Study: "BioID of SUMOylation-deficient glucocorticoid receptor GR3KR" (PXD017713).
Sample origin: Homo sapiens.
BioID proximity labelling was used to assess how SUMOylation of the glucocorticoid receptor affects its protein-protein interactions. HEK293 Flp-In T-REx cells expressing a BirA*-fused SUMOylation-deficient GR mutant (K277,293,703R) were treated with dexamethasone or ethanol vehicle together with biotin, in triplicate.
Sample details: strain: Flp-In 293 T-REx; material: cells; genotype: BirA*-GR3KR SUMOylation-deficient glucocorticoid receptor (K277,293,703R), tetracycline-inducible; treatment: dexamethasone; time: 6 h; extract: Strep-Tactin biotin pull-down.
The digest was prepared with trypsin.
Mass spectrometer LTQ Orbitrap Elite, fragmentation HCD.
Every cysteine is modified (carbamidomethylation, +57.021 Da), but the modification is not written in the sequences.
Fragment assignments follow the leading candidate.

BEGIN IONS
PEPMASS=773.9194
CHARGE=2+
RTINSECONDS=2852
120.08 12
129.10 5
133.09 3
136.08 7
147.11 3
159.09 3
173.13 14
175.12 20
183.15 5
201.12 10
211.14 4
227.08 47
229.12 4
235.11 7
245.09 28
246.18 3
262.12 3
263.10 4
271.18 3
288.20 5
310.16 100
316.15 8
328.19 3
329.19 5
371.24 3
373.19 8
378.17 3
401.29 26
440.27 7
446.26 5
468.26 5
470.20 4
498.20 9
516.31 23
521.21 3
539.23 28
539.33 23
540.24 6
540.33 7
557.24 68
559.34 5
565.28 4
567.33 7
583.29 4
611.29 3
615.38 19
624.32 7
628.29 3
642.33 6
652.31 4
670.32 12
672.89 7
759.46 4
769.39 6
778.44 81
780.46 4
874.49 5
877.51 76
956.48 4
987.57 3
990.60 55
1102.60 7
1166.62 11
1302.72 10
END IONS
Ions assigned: 778.44 (y(6)), 877.51 (y(7)), 557.24 (b(3)), 990.60 (y(8)), 539.23 (b(3)-H2O), 401.29 (y(3)), 516.31 (y(4)), 175.12 (y(1)), 615.38 (y(5)), 670.32 (b(4)), 201.12 (internal DL-CO), 136.08 (imm. Y), 672.89 (y(9) 2+), 567.33 (internal K[Biotin]LV), 440.27 (internal K[Biotin]L-CO), 642.33 (a(4)), 769.39 (b(5)), 468.26 (internal K[Biotin]L), 288.20 (y(2)), 583.29 (internal DK[Biotin]L), 470.20 (internal DK[Biotin]), 652.31 (b(4)-H2O), 229.12 (internal DL), 271.18 (y(2)-NH3), 378.17 (internal YVD), 328.19 (internal VDL)
Top candidate: SDK[Biotin]LVYVDLLR
How sure: 0.90
Elemental formula: C70H115N17O20S
Calculated mass: 1545.8225 Da
Mass error: +1.1 ppm
Intensity explained: 56%
Cleavages seen: 9 of 10
Protein match: BCL-6 corepressor (BCOR, Q6W2J9)
Residues: 800-810
Protein's organism: Homo sapiens